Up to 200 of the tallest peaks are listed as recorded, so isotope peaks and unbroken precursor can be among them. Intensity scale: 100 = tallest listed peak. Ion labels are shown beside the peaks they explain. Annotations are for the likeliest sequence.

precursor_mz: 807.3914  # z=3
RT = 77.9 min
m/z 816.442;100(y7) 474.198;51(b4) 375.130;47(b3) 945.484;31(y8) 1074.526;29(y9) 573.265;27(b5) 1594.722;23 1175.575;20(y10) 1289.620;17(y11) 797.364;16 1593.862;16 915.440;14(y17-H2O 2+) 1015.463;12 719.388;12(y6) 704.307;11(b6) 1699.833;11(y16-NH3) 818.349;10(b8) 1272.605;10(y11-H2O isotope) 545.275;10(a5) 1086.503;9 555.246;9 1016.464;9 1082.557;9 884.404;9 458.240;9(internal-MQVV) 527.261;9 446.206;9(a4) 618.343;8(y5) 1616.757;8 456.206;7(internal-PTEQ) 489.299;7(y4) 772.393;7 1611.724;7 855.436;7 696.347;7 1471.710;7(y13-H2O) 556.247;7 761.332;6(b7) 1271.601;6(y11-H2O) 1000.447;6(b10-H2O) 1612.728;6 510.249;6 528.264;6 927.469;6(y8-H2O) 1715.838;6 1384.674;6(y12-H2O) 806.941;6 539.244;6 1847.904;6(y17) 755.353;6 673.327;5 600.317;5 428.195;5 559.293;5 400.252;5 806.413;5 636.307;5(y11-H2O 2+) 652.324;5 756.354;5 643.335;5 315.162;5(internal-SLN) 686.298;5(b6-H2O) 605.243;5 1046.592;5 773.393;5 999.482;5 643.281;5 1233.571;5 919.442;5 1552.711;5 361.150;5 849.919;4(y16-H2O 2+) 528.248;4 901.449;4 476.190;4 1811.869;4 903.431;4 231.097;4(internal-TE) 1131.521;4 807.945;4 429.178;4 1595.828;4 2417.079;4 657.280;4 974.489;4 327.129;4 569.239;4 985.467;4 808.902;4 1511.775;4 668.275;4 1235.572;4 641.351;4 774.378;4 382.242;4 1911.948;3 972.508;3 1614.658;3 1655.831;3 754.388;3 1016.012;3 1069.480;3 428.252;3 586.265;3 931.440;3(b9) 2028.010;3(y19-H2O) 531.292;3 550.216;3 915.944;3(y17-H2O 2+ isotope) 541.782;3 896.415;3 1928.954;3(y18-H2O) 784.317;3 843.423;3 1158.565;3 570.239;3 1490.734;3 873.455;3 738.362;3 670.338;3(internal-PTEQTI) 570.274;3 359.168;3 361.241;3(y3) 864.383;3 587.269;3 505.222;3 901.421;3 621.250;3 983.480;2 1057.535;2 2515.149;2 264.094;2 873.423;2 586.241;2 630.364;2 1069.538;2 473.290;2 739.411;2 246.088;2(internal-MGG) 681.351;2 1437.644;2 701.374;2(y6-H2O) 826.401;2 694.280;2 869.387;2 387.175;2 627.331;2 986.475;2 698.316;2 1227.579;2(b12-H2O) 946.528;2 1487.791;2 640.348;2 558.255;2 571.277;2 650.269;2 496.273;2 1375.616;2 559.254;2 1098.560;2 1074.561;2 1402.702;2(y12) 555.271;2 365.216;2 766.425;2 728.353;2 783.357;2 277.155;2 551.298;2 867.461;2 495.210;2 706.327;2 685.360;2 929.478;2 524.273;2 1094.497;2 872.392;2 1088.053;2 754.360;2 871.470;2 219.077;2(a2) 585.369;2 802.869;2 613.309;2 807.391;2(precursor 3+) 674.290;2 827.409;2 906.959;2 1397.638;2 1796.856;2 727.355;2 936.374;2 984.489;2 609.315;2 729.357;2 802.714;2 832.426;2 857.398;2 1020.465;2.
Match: DMQVVMGGLSLNTEEPTEQTIK, 0.99
PTMs: none
Molecular formula: C101H170N26O38S2
Calculated mass: 2419.1611 Da
Share of listed intensity explained: 48%
Cleavages seen: 17 of 21
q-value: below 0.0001
Protein: trypsin (habp2, A0A8D0D7H9)
Protein positions: 439-460
Measured neutral mass: 2419.152 Da
Residues the ladder does not order: D1-Q3, T20-K22
Likely also present: QSYFADGFSVDFTK, 2+, precursor 806.37. Ions: 510.249 is y4 | 843.423 is y7 | 1015.463 is y9 | 1086.503 is y10 | 1233.571 is y11

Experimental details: The protease here was trypsin. Tandem mass spectra were obtained on timsTOF Pro.